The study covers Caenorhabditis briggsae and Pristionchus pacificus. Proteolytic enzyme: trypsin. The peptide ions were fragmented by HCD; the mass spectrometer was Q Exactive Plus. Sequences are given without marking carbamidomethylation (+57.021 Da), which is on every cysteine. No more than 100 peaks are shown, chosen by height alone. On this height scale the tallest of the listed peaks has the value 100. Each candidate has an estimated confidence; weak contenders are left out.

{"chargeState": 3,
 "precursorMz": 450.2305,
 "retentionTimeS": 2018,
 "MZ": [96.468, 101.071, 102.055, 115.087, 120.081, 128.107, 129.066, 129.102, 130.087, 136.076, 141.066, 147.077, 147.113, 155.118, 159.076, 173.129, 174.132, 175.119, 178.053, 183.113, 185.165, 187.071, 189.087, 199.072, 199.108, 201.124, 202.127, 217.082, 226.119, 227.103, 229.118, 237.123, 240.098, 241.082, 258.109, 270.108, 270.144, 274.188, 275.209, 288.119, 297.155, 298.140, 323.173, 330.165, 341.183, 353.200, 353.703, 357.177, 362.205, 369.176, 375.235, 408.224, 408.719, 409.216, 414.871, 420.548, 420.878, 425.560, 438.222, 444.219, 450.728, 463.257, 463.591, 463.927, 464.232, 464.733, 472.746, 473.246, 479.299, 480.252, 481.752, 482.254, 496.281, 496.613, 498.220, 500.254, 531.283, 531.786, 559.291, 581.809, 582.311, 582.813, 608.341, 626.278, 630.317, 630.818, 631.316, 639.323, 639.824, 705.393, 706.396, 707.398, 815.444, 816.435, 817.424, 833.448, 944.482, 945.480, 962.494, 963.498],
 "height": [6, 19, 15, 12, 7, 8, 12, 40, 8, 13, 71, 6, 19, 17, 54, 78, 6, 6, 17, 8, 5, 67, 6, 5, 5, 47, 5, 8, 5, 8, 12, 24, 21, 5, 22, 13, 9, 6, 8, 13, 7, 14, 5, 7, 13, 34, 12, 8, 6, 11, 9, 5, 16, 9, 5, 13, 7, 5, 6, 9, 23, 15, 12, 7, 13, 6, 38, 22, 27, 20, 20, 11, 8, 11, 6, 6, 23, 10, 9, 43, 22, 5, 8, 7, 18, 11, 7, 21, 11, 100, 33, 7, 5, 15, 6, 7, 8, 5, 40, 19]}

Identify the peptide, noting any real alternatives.
ADTVEQPEGFKK (very high, 99%)

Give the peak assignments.
101.071 imm Q
102.055 imm E
120.081 imm F
129.102 y1-18
130.087 y1-17
147.113 y1
159.076 a2
173.129 int TV-28
174.132 int TV-28 13C
183.113 int TV-18
187.071 b2
189.087 int DT-28
199.072 int DT-18
199.108 int PE-28
201.124 int TV
202.127 int TV 13C
217.082 int DT
226.119 int QP
227.103 int PE
229.118 int VE
240.098 int EQ-18
258.109 int EQ
270.108 b3-18
275.209 y2
288.119 b3
330.165 int TVE
353.200 y6(2+)
353.703 y6(2+) 13C
357.177 int VEQ
369.176 b4-18
408.224 y7-18(2+)
408.719 y7-17(2+)
409.216 y7-17(2+) 13C
472.746 y8-18(2+)
473.246 y8-18(2+) 13C
479.299 y4
481.752 y8(2+)
482.254 y8(2+) 13C
498.220 b5-18
531.283 y9(2+)
531.786 y9(2+) 13C
559.291 int PEGFK
581.809 y10(2+)
582.311 y10(2+) 13C
582.813 y10(2+) 13C2
608.341 y5
626.278 b6-18
630.317 y11-18(2+)
630.818 y11-18(2+) 13C
631.316 y11-18(2+) 13C2
639.323 y11(2+)
639.824 y11(2+) 13C
705.393 y6
706.396 y6 13C
707.398 y6 13C2
815.444 y7-18
833.448 y7
944.482 y8-18
945.480 y8-18 13C
962.494 y8
963.498 y8 13C

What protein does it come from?
Nkb-3 (WBGene00089618, A0A2A6BG96, Pristionchus pacificus), residues 20 to 31.

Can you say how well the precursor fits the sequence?
The m/z should be 450.2296 in theory, so the error is +1.9 ppm.